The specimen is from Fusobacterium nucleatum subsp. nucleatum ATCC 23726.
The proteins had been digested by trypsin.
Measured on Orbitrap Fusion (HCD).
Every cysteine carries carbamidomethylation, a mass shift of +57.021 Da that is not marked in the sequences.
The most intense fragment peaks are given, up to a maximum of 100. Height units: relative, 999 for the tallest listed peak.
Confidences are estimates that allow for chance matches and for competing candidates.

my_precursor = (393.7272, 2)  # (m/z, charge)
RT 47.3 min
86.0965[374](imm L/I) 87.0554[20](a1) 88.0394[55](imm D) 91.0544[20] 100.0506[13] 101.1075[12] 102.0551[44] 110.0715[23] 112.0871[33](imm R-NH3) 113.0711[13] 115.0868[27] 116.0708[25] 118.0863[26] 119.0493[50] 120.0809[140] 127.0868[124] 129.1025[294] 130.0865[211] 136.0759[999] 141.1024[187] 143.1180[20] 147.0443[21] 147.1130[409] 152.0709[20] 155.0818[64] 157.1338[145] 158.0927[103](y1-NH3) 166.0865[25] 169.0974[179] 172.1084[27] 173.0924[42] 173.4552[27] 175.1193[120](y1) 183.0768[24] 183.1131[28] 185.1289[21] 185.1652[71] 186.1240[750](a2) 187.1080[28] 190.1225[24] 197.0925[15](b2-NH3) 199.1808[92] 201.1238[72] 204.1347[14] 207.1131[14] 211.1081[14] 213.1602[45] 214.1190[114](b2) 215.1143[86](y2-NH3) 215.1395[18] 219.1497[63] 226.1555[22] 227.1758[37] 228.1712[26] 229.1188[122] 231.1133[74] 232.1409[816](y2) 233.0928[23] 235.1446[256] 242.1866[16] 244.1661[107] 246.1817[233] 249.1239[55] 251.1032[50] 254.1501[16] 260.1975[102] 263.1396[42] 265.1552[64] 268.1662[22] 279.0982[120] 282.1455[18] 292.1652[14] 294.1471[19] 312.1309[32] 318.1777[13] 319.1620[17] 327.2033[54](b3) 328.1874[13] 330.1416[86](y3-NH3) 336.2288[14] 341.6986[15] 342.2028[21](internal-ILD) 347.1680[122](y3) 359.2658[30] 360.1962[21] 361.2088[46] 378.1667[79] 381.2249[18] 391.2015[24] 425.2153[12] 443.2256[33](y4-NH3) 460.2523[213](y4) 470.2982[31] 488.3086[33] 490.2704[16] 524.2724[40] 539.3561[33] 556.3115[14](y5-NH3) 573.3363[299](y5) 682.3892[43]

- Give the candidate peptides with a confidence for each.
  NVILDGR
Confidence: 99%

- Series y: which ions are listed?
  y1, y2, y3, y4 and y5.

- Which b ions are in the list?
  b2 and b3.